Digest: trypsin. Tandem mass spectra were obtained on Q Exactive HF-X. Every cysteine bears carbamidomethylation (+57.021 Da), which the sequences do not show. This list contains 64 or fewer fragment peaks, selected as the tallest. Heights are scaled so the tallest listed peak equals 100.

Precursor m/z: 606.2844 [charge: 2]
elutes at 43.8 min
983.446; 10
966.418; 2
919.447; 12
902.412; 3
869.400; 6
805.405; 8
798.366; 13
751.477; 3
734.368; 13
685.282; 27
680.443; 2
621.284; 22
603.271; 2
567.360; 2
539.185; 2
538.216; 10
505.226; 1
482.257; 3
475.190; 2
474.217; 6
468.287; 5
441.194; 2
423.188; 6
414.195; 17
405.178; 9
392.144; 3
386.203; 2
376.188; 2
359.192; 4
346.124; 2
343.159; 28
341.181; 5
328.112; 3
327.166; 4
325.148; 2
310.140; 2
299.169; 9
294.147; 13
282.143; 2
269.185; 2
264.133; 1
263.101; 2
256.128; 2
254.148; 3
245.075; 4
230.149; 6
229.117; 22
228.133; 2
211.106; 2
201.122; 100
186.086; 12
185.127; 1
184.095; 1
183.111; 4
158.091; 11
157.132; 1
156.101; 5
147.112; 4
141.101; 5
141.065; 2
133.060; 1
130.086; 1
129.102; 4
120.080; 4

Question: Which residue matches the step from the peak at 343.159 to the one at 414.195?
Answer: Gap: 71.036 | Match: alanine (A) | Residue mass: 71.037

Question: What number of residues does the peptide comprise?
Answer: Peptide length = 10 residues.

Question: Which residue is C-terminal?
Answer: The residue is lysine (K).

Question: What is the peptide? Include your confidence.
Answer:
1. DINAIFDEM[+15.9949]K, probability 99%

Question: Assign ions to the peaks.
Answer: a2 (201.122) | b3 (343.159) | y5 (685.282) | b2 (229.117) | y5-CH4SO (621.284) | b4 (414.195) | y6 (798.366) | y6-CH4SO (734.368) | y2 (294.147) | internal NA (186.086) | y8-CH4SO (919.447) | internal NA-CO (158.091) | y4 (538.216) | y8 (983.446) | internal INA (299.169) | y3-H2O (405.178) | y7-CH4SO (805.405) | y4-CH4SO (474.217) | y3 (423.188) | y2-CH4SO (230.149) | y7 (869.400) | y1-H2O (129.102) | F immonium (120.080) | y1 (147.112) | y3-CH4SO (359.192) | internal FDE (392.144) | internal FD (263.101) | y8-NH3 (966.418) | internal IN (228.133) | a4 (386.203) | b3-H2O (325.148) | internal IFD (376.188) | b2-H2O (211.106) | internal AI-CO (157.132) | internal AI (185.127) | internal IFDE (505.226) | y1-NH3 (130.086)
Probably mixed in: DETIALVPPVR (2+), giving b2 (245.075) | b3 (346.124) | y4 (468.287) | y5 (567.360) | y6 (680.443) | y7 (751.477)